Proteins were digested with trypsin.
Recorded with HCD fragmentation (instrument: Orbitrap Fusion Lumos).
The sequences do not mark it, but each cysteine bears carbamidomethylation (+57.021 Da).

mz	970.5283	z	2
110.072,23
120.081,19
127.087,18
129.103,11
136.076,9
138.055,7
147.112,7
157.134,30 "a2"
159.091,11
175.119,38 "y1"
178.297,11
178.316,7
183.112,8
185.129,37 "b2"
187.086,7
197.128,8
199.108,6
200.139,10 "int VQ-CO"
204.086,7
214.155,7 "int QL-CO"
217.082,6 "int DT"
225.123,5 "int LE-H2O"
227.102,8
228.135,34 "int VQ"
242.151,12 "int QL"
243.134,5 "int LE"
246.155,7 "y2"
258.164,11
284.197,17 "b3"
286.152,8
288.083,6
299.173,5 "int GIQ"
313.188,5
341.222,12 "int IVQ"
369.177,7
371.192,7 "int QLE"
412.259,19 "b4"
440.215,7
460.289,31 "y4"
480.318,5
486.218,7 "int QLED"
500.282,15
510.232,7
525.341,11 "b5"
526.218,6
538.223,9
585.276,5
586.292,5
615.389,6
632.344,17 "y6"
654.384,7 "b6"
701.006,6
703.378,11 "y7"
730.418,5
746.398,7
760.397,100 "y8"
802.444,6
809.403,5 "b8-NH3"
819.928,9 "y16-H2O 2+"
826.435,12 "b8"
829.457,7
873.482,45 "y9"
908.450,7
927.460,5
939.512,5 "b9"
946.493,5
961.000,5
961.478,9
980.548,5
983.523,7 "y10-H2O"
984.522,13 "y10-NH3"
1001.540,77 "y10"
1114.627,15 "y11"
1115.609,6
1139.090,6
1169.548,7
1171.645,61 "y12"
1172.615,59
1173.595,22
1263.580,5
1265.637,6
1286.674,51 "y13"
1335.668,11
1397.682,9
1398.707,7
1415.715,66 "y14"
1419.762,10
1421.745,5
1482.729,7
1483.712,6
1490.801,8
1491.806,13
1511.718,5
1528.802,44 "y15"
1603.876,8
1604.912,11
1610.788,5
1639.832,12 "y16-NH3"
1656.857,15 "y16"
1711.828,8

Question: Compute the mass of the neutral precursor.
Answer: 1939.042 Da, i.e. (m/z − 1.00728) × 2.

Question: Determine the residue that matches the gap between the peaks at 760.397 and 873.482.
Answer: That is a gap of 113.085, so it matches leucine or isoleucine (L/I) (residue mass 113.084).

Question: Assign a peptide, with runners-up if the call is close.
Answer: AIVQLEDGIQIGAGDTLAR
Confidence: 99%

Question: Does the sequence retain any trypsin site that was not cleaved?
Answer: None present.

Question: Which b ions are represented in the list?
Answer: b2, b3, b4, b5, b6, b8 and b9.